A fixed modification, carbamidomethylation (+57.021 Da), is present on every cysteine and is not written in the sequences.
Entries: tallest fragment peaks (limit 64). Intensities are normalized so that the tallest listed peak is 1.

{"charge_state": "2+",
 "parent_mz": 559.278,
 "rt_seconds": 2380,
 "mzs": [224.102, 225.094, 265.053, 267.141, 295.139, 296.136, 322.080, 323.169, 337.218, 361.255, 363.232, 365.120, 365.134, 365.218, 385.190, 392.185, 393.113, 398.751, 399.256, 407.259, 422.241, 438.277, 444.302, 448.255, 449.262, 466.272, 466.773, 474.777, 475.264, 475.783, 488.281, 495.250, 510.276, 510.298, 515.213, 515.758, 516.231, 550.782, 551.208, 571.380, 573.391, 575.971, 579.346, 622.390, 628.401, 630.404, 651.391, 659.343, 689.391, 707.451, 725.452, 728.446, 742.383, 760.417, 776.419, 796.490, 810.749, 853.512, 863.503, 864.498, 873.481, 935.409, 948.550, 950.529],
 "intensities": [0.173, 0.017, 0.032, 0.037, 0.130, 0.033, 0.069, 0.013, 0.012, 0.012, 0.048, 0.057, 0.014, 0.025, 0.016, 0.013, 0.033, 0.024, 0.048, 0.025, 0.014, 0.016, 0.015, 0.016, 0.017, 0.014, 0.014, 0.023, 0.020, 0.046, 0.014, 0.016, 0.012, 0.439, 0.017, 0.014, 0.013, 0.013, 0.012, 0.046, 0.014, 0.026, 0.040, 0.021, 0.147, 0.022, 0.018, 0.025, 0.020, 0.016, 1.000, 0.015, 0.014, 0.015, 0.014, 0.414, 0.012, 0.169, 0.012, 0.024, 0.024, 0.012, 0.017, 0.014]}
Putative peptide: S(ph)PGAPGPLTLK
Estimated probability: 99%
PTMs: phosphorylation on S1
Chemical formula: C47H81N12O17P
Calculated monoisotopic mass: 1116.5580 Da
Protein: Zyxin (ZYX, Q15942)
Position in protein: 344-354
Order not shown by the fragments: P7-K11
Peak annotations:
  224.102 b(3)-H3PO4
  265.053 b(2)
  295.139 b(4)-H3PO4
  322.080 b(3)
  323.169 internal-PGAP
  363.232 y(7)^2
  365.120 a(4)
  365.218 internal-PGPL
  393.113 b(4)
  398.751 y(8)^2
  466.773 y(10)-H2O^2
  475.783 y(10)^2
  510.298 precursor-H3PO4^2
  550.782 precursor-NH3^2
  571.380 y(5)
  579.346 internal-PGPLTL
  628.401 y(6)
  659.343 b(8)-H3PO4
  707.451 y(7)-H2O
  725.452 y(7)
  796.490 y(8)
  853.512 y(9)
  873.481 b(10)-H3PO4

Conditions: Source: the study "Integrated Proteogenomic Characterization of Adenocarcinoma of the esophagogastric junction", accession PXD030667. This one is from Homo sapiens. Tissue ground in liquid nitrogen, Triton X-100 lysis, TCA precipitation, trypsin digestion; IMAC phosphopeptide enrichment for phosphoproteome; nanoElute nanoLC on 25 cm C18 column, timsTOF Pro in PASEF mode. Digestion enzyme: trypsin.